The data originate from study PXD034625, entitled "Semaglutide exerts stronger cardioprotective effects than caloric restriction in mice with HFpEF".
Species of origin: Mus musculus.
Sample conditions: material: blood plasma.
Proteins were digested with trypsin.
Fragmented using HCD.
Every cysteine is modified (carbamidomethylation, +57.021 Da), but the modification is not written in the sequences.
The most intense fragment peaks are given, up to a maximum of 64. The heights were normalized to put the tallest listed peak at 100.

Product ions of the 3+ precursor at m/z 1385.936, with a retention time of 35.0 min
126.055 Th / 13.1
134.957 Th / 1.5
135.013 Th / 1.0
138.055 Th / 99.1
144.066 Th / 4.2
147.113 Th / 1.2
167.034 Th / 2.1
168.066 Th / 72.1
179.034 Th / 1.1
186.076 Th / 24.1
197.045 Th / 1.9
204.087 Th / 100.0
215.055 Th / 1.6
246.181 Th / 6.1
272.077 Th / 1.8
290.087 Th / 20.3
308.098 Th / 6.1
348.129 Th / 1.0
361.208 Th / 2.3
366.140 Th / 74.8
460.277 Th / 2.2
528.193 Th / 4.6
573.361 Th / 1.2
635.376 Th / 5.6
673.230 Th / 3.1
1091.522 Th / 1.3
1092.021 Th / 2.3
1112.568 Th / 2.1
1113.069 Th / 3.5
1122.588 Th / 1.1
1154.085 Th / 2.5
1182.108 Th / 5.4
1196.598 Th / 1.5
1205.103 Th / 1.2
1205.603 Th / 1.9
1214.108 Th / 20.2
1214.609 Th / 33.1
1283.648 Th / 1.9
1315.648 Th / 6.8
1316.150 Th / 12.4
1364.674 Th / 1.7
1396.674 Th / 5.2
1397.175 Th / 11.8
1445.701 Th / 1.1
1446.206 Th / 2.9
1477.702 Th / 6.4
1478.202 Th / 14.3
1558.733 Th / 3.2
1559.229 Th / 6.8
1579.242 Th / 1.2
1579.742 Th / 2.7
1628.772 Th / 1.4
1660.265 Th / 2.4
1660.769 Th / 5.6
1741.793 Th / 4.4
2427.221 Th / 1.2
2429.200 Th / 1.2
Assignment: IN(HexNAc4Hex5NeuGc1)VSYTGERPSSNM(ox)VIVDVK isolated at M+2 - 90%
Mods: an N-glycan of composition HexNAc4Hex5NeuGc1 on N2 and oxidation on M14; Intensity explained: 88%; Bond coverage: 5 of 19; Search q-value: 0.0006; Observed mass: 4154.786 Da (M+2 peak); Residues whose order the peaks leave open: I1-V15
Fragment ions:
126.055 Th / 13.1 = unassigned
134.957 Th / 1.5 = unassigned
135.013 Th / 1.0 = unassigned
138.055 Th / 99.1 = oxonium HexNAc fragment
144.066 Th / 4.2 = oxonium HexNAc fragment
147.113 Th / 1.2 = y1
167.034 Th / 2.1 = unassigned
168.066 Th / 72.1 = oxonium HexNAc-2H2O
179.034 Th / 1.1 = unassigned
186.076 Th / 24.1 = oxonium HexNAc-H2O
197.045 Th / 1.9 = unassigned
204.087 Th / 100.0 = oxonium HexNAc
215.055 Th / 1.6 = unassigned
246.181 Th / 6.1 = y2
272.077 Th / 1.8 = unassigned
290.087 Th / 20.3 = oxonium NeuGc-H2O
308.098 Th / 6.1 = oxonium NeuGc
348.129 Th / 1.0 = unassigned
361.208 Th / 2.3 = y3
366.140 Th / 74.8 = oxonium HexHexNAc
460.277 Th / 2.2 = y4
528.193 Th / 4.6 = oxonium Hex2HexNAc
573.361 Th / 1.2 = y5
635.376 Th / 5.6 = unassigned
673.230 Th / 3.1 = unassigned
1091.522 Th / 1.3 = unassigned
1092.021 Th / 2.3 = unassigned
1112.568 Th / 2.1 = Y0^2
1113.069 Th / 3.5 = Y0^2 isotope
1122.588 Th / 1.1 = unassigned
1154.085 Th / 2.5 = unassigned
1182.108 Th / 5.4 = unassigned
1196.598 Th / 1.5 = unassigned
1205.103 Th / 1.2 = unassigned
1205.603 Th / 1.9 = unassigned
1214.108 Th / 20.2 = Y1^2
1214.609 Th / 33.1 = Y1^2 isotope
1283.648 Th / 1.9 = unassigned
1315.648 Th / 6.8 = Y2^2
1316.150 Th / 12.4 = Y2^2 isotope
1364.674 Th / 1.7 = unassigned
1396.674 Th / 5.2 = Y3^2
1397.175 Th / 11.8 = Y3^2 isotope
1445.701 Th / 1.1 = unassigned
1446.206 Th / 2.9 = unassigned
1477.702 Th / 6.4 = Y4^2
1478.202 Th / 14.3 = Y4^2 isotope
1558.733 Th / 3.2 = Y5^2
1559.229 Th / 6.8 = Y5^2 isotope
1579.242 Th / 1.2 = unassigned
1579.742 Th / 2.7 = unassigned
1628.772 Th / 1.4 = unassigned
1660.265 Th / 2.4 = unassigned
1660.769 Th / 5.6 = unassigned
1741.793 Th / 4.4 = unassigned
2427.221 Th / 1.2 = Y1
2429.200 Th / 1.2 = unassigned